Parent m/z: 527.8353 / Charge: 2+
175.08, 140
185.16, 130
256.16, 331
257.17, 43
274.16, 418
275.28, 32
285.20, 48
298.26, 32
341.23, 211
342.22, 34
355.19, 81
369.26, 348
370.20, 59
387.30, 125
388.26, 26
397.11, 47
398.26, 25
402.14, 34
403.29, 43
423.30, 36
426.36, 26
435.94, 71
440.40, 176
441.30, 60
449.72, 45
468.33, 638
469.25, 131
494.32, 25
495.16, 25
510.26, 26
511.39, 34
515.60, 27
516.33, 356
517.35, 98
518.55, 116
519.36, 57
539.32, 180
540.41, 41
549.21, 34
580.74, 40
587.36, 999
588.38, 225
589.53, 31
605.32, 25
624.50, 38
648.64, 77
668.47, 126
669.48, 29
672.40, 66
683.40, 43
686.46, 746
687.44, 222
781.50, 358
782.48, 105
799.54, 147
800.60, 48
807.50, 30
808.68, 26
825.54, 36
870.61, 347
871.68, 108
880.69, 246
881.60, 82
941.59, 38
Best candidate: LAALVAELVR
Conf.: 99%
Runners-up: none close
PTMs: none; Chemical formula: C48H87N13O13; Precursor error: +1.3 ppm; Share of listed intensity explained: 81%; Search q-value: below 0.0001; Source protein: Glutamate 5-kinase (proB, U1F8U6); Order not fixed by the main ion series: none
Peaks accounted for:
| m/z | ion |
|---|---|
| 587.36 | y5 |
| 686.46 | y6 |
| 468.33 | b5 |
| 274.16 | y2 |
| 781.50 | b8 |
| 516.33 | y4 |
| 369.26 | b4 |
| 870.61 | y8 |
| 256.16 | b3 |
| 880.69 | b9 |
| 588.38 | y5 iso1 |
| 687.44 | y6 iso1 |
| 341.23 | a4 |
| 539.32 | b6 |
| 799.54 | y7 |
| 175.08 | y1 |
| 469.25 | b5 iso1 |
| 185.16 | b2 |
| 668.47 | b7 or y6-H2O |
| 387.30 | y3 |
| 871.68 | y8 iso1 |
| 517.35 | y4 iso1 |
| 881.60 | b9 iso1 |
| 435.94 | y8(2+) |
| 800.60 | y7 iso1 |
| 540.41 | b6 iso1 |
| 941.59 | y9 |
| 511.39 | a6 |
| 388.26 | y3 iso1 |

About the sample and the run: Taxonomy: Cutibacterium granulosum DSM 20700. The protease here was trypsin. For these measurements the instrument was Orbitrap Fusion Lumos and fragmentation was done by CID. Low-resolution MS/MS; allow 0.5 m/z on fragment masses.